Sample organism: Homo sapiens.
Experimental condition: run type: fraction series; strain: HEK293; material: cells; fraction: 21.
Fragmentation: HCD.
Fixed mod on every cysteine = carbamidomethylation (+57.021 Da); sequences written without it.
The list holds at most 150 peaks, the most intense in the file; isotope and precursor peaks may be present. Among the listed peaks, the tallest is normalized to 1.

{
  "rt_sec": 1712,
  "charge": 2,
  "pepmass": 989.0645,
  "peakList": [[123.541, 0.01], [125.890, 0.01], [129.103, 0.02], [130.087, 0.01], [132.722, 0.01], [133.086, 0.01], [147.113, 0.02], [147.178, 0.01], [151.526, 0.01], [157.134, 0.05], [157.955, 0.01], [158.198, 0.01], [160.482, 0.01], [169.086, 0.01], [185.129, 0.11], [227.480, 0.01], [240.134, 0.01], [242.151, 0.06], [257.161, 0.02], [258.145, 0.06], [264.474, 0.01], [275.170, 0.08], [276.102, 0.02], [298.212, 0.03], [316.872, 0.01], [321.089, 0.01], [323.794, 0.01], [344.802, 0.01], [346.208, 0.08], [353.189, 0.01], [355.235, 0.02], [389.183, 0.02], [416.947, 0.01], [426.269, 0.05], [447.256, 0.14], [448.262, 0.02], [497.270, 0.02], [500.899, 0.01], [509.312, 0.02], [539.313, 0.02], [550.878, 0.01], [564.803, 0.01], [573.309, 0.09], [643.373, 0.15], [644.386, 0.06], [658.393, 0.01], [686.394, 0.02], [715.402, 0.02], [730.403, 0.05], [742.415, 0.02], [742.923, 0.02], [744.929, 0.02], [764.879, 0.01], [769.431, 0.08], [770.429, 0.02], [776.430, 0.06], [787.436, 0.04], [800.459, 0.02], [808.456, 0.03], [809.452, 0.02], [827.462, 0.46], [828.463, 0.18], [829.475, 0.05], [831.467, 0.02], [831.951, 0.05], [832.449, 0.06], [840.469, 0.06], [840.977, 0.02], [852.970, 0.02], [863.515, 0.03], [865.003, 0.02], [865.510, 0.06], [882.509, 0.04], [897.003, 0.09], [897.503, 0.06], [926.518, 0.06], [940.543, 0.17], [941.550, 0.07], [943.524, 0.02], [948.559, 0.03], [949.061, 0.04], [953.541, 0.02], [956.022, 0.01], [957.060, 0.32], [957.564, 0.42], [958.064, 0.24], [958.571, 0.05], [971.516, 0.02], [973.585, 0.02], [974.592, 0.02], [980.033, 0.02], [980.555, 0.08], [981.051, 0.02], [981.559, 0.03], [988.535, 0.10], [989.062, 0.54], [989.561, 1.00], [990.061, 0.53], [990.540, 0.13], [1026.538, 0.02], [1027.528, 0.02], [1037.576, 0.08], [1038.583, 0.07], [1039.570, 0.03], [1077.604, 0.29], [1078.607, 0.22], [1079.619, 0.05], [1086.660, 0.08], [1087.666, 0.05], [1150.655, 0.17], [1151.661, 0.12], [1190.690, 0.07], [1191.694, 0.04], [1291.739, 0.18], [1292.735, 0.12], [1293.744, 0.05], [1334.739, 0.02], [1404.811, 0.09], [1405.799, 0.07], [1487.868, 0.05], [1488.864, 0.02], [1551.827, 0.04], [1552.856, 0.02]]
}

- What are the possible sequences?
  ALLQM(+15.99)ITIHLPSPVTAQK
Match confidence: 99%

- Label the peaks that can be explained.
  - 129.103: y1-H2O
- 130.087: y1-NH3
- 147.113: y1
- 157.134: a2
- 185.129: b2
- 242.151: internal-LQ
- 257.161: y2-H2O
- 258.145: y2-NH3
- 275.170: y2
- 276.102: internal-QM(+15.99)
- 298.212: b3
- 346.208: y3
- 355.235: internal-LLQ
- 389.183: internal-LQM(+15.99)
- 426.269: b4
- 447.256: y4
- 448.262: y4 13C
- 497.270: internal-PVTAQ
- 539.313: y10²⁺
- 573.309: b5
- 643.373: y6
- 658.393: a6
- 686.394: b6
- 730.403: y7
- 769.431: b7-H2O
- 770.429: b7-H2O 13C
- 776.430: y14²⁺
- 787.436: b7
- 808.456: y15-CH4SO²⁺
- 827.462: y8
- 828.463: y8 13C
- 831.467: y15-H2O²⁺
- 831.951: y15-NH3²⁺
- 832.449: y15-NH3²⁺ 13C
- 840.469: y15²⁺
- 840.977: y15²⁺ 13C
- 865.003: y16-CH4SO²⁺
- 882.509: b8-H2O
- 897.003: y16²⁺
- 897.503: y16²⁺ 13C
- 940.543: y9
- 941.550: y9 13C
- 953.541: y17²⁺
- 957.060: prec-CH4SO²⁺
- 957.564: prec-CH4SO²⁺ 13C
- 958.064: prec-CH4SO²⁺ 13C2
- 958.571: prec-CH4SO²⁺ 13C3
- 973.585: b9-CH4SO
- 974.592: b9-CH4SO 13C
- 980.555: prec-NH3²⁺
- 981.051: prec-NH3²⁺ 13C
- 981.559: prec-NH3²⁺ 13C2
- 989.062: prec²⁺
- 989.561: prec²⁺ 13C
- 990.061: prec²⁺ 13C2
- 1037.576: b9
- 1038.583: b9 13C
- 1077.604: y10
- 1078.607: y10 13C
- 1079.619: y10 13C2
- 1086.660: b10-CH4SO
- 1087.666: b10-CH4SO 13C
- 1150.655: b10
- 1151.661: b10 13C
- 1190.690: y11
- 1191.694: y11 13C
- 1291.739: y12
- 1292.735: y12 13C
- 1293.744: y12 13C2
- 1334.739: b12
- 1404.811: y13
- 1551.827: y14

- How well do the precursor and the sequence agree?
  With a calculated m/z of 989.0637, the error comes to +0.8 ppm.

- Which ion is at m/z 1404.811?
  m/z 1404.811 is y13: the last 13 residues (ITIHLPSPVTAQK), charge 1+.